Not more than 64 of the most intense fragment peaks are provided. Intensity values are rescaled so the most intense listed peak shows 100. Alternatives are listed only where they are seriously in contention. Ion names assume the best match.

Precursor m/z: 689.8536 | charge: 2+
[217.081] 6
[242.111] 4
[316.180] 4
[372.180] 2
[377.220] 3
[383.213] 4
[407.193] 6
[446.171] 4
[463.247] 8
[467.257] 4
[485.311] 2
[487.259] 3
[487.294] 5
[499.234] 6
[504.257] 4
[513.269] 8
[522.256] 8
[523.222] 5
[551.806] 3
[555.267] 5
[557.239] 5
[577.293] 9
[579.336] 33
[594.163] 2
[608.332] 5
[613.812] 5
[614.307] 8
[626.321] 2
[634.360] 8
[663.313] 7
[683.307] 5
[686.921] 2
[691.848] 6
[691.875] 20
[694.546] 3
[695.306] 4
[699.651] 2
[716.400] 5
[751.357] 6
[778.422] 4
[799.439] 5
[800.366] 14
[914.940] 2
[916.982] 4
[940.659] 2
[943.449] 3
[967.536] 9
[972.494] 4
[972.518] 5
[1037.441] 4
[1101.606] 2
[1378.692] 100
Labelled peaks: 383.213 y3 | 407.193 b3 | 579.336 y5 | 608.332 y11^2 | 663.313 b6 | 716.400 y6 | 800.366 b7 | 972.518 y9
Top candidate: YDKGAQHPVHAR
Chance of being right: 0.90
Other possibilities: none
Formula: C60H91N21O17
Theoretical neutral mass: 1377.6902 Da
Cleavages seen: 5 of 11
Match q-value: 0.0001
Protein: Protease II PtrB (ptrB, A0A0H3C724)
Precursor neutral mass: 1377.693 Da

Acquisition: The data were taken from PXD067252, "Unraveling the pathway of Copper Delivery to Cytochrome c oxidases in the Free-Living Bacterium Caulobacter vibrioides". The sample material stems from Caulobacter vibrioides NA1000. Sample conditions: strain: NA1000; material: whole cells. Proteins were cut into peptides with trypsin. Instrument used: timsTOF Pro.